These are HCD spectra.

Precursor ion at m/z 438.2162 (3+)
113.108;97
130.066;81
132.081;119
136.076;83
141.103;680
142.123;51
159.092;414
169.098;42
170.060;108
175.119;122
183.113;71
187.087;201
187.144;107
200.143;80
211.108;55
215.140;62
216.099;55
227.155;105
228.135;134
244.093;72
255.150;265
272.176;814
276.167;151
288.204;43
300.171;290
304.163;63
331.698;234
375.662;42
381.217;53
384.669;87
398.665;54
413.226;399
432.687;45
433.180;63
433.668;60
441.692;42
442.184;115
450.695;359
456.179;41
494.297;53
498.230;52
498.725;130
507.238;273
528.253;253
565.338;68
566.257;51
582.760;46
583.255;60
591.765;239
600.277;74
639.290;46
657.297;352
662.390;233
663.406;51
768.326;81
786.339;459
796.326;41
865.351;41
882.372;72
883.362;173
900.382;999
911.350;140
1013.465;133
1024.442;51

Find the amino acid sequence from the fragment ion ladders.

Precursor m/z 438.2162, charge 3+, neutral mass 1311.627 Da.

y ions read from the C-terminal end; the starting point is water plus a proton (19.018):
y1 175.119: +156.101 = R
y2 276.167: +101.048 = T
y3 413.226: +137.059 = H
y4 528.253: +115.027 = D
y5 657.297: +129.044 = E
y6 786.339: +129.042 = E
y7 900.382: +114.043 = N
y8 1013.465: +113.083 = L/I
Last y -> MH+ (whole peptide): 299.17 = a gap, perhaps L/I + W

Partial sequence: [299.17]LNEEDHTR. Each L may be isoleucine.

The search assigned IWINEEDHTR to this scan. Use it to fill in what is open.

299.17 Da is IW, whose residues add up to 299.163.
Peptide mass: 1311.621 Da (calculated).

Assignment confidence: firm, 99%
Labelled peaks: y1 = 175.12, y2 = 276.17, y3 = 413.23, y4 = 528.25, y5 = 657.30, y6 = 786.34, y7 = 900.38, y7²⁺ = 450.70, y8 = 1013.47, y8²⁺ = 507.24, y9²⁺ = 600.28, b2 = 300.17, y5-H2O = 639.29, y6-H2O = 768.33, y6-H2O²⁺ = 384.67, y7-H2O = 882.37, y7-NH3 = 883.36, y7-H2O²⁺ = 441.69, y7-NH3²⁺ = 442.18, y8-H2O²⁺ = 498.23, y8-NH3²⁺ = 498.73, y9-NH3²⁺ = 591.77, a2 = 272.18, int. NE-CO = 216.10, int. IN = 228.14, int. NE = 244.09, imm W = 159.09
Probably co-isolated: LTPAIYAK (2+, m/z 438.76): b2 = 215.14, y3 = 381.22, y4 = 494.30, y5 = 565.34, y6 = 662.39